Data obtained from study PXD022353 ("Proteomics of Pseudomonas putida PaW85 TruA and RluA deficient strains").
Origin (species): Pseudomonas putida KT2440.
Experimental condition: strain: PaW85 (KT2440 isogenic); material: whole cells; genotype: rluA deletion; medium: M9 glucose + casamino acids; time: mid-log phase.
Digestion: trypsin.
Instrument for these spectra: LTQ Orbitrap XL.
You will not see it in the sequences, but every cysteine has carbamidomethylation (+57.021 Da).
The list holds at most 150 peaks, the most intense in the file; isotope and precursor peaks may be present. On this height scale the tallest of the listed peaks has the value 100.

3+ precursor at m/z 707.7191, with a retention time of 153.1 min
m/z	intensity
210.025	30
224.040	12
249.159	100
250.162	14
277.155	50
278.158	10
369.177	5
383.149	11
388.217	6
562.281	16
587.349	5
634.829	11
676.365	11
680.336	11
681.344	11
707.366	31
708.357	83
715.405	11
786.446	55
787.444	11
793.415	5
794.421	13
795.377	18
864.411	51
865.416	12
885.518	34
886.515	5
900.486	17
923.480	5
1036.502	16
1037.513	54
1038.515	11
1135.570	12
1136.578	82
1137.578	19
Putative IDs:
#1 MNHLDIAKEALVAQAQAVAK 90%
PTMs: none
Theoretical neutral mass: 2120.1412 Da
Matched intensity: 22%
Source protein: Arabinose 5-phosphate isomerase (PP_1806, Q88LX1)
Protein positions: 3-22
Observed mass: 2120.135 Da
Order taken from the database: M1-H3, L4-A7, E9-A10, A15-K20
Peak identities: b_3 383.149, b_10^2 562.281, y_6 587.349, y_7 715.405, y_8 786.446, y_8 13C 787.444, b_15-18^2 794.421, b_7 795.377, y_9 885.518, y_9 13C 886.515, b_8 923.480